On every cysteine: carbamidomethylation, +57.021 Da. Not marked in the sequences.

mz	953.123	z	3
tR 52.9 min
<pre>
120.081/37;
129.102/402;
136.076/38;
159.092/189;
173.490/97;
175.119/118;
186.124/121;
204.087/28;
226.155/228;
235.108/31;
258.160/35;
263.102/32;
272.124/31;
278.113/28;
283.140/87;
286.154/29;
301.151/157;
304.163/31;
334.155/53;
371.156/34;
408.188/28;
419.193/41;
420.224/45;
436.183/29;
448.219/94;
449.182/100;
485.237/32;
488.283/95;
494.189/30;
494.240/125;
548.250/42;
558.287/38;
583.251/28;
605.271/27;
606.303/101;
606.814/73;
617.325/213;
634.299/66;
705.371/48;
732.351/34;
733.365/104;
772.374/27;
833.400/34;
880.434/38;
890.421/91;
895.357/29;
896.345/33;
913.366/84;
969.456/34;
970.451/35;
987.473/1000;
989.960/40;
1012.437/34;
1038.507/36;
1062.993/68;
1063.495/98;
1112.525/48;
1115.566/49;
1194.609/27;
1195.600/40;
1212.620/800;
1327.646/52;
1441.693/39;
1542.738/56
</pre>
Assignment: GKDFWVFGTNYTNDPKPGTDEALER
Probability correct: 0.99
Modified residues: none; Explained intensity: 84%; Bond coverage: 20 of 24; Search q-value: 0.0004
Peak annotations: imm. F 120.081; imm. Y 136.076; imm. W 159.092; y(1) 175.119; b(2) 186.124; int PK 226.155; int DF-CO 235.108; int DF 263.102; int NY 278.113; b(3)-H2O 283.140; y(2)-H2O 286.154; b(3) 301.151; y(2) 304.163; int FW 334.155; int PGTD 371.156; a(4) 420.224; int GTNY 436.183; b(4) 448.219; int DFW 449.182; y(9)-H2O++ 485.237; y(4) 488.283; int YTND 494.189; y(9)++ 494.240; int DFWV 548.250; y(10)++ 558.287; a(5) 606.303; y(11)++ 606.814; y(5) 617.325; b(5) 634.299; a(6) 705.371; y(6) 732.351; b(6) 733.365; y(7) 833.400; b(7) 880.434; y(8) 890.421; y(9)-H2O 969.456; y(9)-NH3 970.451; y(9) 987.473; b(9) 1038.507; y(19)++ 1062.993; b(19)++ 1063.495; y(20)++ 1112.525; y(10) 1115.566; y(11)-H2O 1194.609; y(11)-NH3 1195.600; y(11) 1212.620; y(12) 1327.646; y(13) 1441.693; y(14) 1542.738

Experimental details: Digest: trypsin. MS/MS on Orbitrap Fusion, fragmentation by HCD.